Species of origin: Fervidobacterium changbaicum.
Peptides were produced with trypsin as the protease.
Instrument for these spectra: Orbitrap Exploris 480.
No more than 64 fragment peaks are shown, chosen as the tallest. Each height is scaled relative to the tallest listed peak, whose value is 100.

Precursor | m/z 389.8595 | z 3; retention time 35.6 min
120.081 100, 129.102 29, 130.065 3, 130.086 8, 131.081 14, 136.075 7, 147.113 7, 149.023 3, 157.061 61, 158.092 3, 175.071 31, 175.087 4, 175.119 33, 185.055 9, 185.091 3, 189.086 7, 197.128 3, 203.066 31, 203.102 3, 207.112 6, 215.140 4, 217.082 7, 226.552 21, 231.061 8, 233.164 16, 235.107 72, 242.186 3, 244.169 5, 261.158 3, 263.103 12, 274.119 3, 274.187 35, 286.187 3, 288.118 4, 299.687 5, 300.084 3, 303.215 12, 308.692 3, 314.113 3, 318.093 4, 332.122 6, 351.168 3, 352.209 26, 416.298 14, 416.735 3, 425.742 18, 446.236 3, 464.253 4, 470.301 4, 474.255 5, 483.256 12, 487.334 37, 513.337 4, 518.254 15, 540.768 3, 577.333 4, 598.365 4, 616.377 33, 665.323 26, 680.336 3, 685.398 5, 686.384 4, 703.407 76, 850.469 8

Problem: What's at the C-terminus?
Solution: R, that is, arginine.

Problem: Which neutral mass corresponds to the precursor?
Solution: Mass (neutral) 1166.557 Da, computed as (m/z − 1.00728) × 3.

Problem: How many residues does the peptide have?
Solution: 10 residues long.

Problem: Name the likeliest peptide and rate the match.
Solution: {"SDDFSEALKR": 0.99}

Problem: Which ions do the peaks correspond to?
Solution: 120.08 = imm F, 158.09 = y1-NH3, 175.07 = a2, 175.12 = y1, 185.06 = b2-H2O, 189.09 = internal SE-CO, 203.07 = b2, 207.11 = internal FS-CO, 217.08 = internal SE, 231.06 = internal DD, 235.11 = internal FS, 242.19 = internal LK, 244.17 = y4^2, 263.10 = internal DF, 286.19 = y2-NH3, 288.12 = internal SEA, 299.69 = y5-H2O^2, 300.08 = b3-H2O, 303.22 = y2, 308.69 = y5^2, 318.09 = b3, 352.21 = y6^2, 416.30 = y3, 416.74 = y7-H2O^2, 425.74 = y7^2, 474.26 = y8-H2O^2, 483.26 = y8^2, 487.33 = y4, 540.77 = y9^2, 598.37 = y5-H2O, 616.38 = y5, 685.40 = y6-H2O, 686.38 = y6-NH3, 703.41 = y6, 850.47 = y7

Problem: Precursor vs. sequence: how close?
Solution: Calculated m/z: 389.8595; error: -0.1 ppm.